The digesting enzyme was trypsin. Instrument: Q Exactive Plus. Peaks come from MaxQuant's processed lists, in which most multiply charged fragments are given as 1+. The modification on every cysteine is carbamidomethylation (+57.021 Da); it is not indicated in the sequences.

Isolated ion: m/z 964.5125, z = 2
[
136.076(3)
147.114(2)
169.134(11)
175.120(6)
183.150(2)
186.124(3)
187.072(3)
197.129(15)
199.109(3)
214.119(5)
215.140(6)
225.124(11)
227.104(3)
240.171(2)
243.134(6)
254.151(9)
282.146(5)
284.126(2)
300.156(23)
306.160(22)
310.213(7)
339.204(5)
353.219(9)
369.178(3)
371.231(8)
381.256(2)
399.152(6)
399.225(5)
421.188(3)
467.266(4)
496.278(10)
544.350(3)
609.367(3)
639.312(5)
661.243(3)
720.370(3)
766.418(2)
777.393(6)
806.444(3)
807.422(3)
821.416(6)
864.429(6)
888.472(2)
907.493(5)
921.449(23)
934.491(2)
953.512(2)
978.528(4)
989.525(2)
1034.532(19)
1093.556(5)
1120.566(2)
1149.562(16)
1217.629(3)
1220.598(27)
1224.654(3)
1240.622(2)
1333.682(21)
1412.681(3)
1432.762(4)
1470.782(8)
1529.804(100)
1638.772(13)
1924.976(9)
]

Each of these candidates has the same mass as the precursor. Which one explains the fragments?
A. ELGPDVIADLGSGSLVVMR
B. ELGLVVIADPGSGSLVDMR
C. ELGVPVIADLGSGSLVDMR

Answer: C, ELGVPVIADLGSGSLVDMR. Looking at matched b and y ions, we get 6 for A, 9 for B and 17 for C.

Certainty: very high
Annotated peaks:
175.120,y1
306.160,y2
421.188,y3
720.370,y6
777.393,y7
864.429,y8
921.449,y9
1034.532,y10
1149.562,y11
1220.598,y12
1333.682,y13
1432.762,y14
1529.804,y15
243.134,b2
300.156,b3
399.225,b4
496.278,b5
225.124,b2-H2O
282.146,b3-H2O
215.140,a2
371.231,a4
169.134,int. VP-CO
187.072,int. AD
197.129,int. VP
254.151,int. GVP
310.213,int. PVI
353.219,int. GVPV
381.256,int. PVIA
609.367,int. PVIADL